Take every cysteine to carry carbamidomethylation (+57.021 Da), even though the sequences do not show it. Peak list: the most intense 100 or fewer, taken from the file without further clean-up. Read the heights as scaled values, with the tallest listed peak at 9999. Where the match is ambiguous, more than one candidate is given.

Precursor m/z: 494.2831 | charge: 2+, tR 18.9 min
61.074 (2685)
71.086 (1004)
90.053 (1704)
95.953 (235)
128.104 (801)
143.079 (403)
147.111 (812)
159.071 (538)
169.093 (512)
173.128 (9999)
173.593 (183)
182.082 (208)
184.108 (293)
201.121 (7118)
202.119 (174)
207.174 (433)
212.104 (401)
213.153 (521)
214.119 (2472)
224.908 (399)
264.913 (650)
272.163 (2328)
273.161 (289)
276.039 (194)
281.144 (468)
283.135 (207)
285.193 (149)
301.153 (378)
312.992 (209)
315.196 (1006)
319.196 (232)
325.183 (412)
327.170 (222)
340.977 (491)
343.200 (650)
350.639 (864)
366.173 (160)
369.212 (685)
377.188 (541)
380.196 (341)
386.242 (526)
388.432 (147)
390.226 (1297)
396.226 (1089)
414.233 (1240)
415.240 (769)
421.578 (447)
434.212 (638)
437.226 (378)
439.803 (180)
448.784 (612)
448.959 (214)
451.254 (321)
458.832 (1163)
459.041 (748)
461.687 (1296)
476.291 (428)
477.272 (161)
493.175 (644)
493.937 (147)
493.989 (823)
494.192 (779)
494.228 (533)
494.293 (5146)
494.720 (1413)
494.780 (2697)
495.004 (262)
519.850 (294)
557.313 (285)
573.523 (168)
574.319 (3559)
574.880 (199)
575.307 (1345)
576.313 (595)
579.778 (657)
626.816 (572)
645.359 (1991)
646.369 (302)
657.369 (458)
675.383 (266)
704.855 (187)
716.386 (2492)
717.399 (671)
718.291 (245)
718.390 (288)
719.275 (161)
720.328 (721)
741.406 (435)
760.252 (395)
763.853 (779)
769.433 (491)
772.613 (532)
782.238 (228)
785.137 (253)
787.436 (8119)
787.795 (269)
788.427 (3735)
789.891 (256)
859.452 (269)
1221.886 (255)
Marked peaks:
ion	m/z
y1	147.111
y3	319.196
y4	390.226
y5	477.272
y6	574.319
y7	645.359
y8	716.386
y9	787.436
b2	201.121
b3	272.163
b4	343.200
b5	414.233
y9-H2O	769.433
b4-H2O	325.183
b5-H2O	396.226
a2	173.128
internal AAA	214.119
Best candidate: SIAAAPSAATK - 0.90
Monoisotopic mass: 986.5397 Da
Error: +12.1 ppm
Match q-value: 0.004
Source protein: phosphopyruvate hydratase (L484_004312, W9SEQ1)
Measured neutral mass: 986.552 Da

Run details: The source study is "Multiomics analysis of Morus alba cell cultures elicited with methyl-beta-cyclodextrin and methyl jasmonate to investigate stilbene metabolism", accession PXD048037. Organism of origin: Morus alba. The sample: material: suspension culture cells; extract: total protein, phenol extraction, tryptic digest; time: 72 h. The digesting enzyme was trypsin. Instrument: 6550 iFunnel Q-TOF LC/MS, CID.